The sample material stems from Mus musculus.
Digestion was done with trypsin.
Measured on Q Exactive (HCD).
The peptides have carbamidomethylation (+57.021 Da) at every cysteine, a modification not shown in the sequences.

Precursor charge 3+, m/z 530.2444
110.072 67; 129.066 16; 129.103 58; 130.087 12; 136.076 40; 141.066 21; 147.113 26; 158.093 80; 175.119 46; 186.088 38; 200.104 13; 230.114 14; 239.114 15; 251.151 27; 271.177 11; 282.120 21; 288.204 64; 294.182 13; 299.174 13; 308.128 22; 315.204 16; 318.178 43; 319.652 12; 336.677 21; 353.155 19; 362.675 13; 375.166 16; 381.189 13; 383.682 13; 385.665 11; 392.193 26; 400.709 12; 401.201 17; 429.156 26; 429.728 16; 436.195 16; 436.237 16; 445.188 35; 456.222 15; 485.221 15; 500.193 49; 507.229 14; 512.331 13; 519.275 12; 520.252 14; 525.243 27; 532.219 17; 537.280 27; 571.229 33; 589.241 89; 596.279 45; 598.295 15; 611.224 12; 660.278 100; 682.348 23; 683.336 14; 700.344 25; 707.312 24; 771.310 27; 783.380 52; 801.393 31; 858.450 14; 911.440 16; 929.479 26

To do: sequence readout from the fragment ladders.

Converting the precursor at m/z 530.2444 (3+) to neutral mass gives 1587.711 Da.

y ladder from the C-terminus, baseline water + proton = 19.018:
y? 308.128: +289.110 = an unassigned stretch
y? 445.188: +137.060 = H
y? 532.219: +87.031 = S
y? 589.241: +57.022 = G
y? 660.278: +71.037 = A
The gap from the last y ion to the whole peptide (MH+) is 928.44, which corresponds to an unassigned stretch

The b-ion series, read from the N-terminus, with a start of 1.007 (one proton):
b2 186.088: +185.081 = maybe A + N, or G + Q; order not shown
b3 299.174: +113.086 = L/I
b4 436.237: +137.063 = H
b5 537.280: +101.043 = T
b6 700.344: +163.064 = Y
b7 801.393: +101.049 = T

The complement of y 660.278 lies 128.05 from b 801.393: Q

These singly charged ions give only part of the sequence: {185.081}LHTYTQAGSH{289.110}. L is written for L/I.

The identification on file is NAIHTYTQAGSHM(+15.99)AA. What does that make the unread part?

- NA: calculated 185.080, observed 185.081
- M(+15.99)AA: calculated 289.110, observed 289.110
Calculated mass 1587.710 Da; observed 1587.711 Da.

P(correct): 0.95
Peak identities:
660.278 → y7
589.241 → y6
158.093 → a2
110.072 → H immonium
783.380 → b7-H2O
596.279 → y7-CH4SO
136.076 → Y immonium
186.088 → b2
445.188 → y4
571.229 → y6-H2O
801.393 → b7
771.310 → y8-NH3
251.151 → internal IH
525.243 → y6-CH4SO
537.280 → b5
392.193 → b7-H2O^2+
429.156 → internal GSHM(+15.99)
700.344 → b6
308.128 → y3
282.120 → internal GSH
353.155 → internal AGSH
532.219 → y5
401.201 → b7^2+
129.066 → internal AG
911.440 → b8-H2O
436.195 → y9-H2O^2+
436.237 → b4
239.114 → internal HT
456.222 → b8-H2O^2+
230.114 → internal TQ
520.252 → b5-NH3
200.104 → internal QA
299.174 → b3
381.189 → y4-CH4SO
519.275 → b5-H2O
271.177 → a3
385.665 → y8-H2O^2+